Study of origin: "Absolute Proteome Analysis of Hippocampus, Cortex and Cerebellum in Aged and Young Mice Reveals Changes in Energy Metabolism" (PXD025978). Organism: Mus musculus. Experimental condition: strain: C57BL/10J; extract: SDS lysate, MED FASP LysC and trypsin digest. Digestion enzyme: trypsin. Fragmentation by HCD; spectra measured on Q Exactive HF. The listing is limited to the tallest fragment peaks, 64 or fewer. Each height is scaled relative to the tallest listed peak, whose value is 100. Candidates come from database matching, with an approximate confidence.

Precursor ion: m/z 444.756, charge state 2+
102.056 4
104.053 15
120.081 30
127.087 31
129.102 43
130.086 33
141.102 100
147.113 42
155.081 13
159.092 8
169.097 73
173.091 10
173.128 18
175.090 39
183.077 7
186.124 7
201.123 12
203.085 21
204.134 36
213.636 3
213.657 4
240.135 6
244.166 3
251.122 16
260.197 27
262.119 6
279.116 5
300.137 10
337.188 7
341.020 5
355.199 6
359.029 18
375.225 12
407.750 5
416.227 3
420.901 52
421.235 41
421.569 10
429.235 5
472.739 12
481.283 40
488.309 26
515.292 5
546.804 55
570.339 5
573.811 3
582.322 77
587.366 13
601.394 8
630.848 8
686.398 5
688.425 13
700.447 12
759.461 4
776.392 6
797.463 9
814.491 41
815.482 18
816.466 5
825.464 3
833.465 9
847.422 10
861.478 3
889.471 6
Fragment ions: 147.113: y1 +K, 260.197: y2 +I, 375.225: y3 +D, 488.309: y4 +L, 601.394: y5 +L, 688.425: y6 +S, 759.461: y7 +A, 129.102: y1-H2O, 130.086: y1-NH3, 183.077: b2-H2O, 102.056: a1, 173.091: a2
Likeliest peptide: EASLLDIK (prob. 0.99)
PTMs: none; Theoretical neutral mass: 887.4964 Da; Explained intensity: 19%; Cleavages seen: 7 of 7; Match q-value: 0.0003; Organism: Mus musculus; Observed mass: 887.497 Da; Residues the ladder does not order: none
Probably co-isolated: APAMFNIRNIGK [z=3] - 169.097: b2, 204.134: y2, 240.135: b3, 587.366: y5, 700.447: y6, 814.491: y7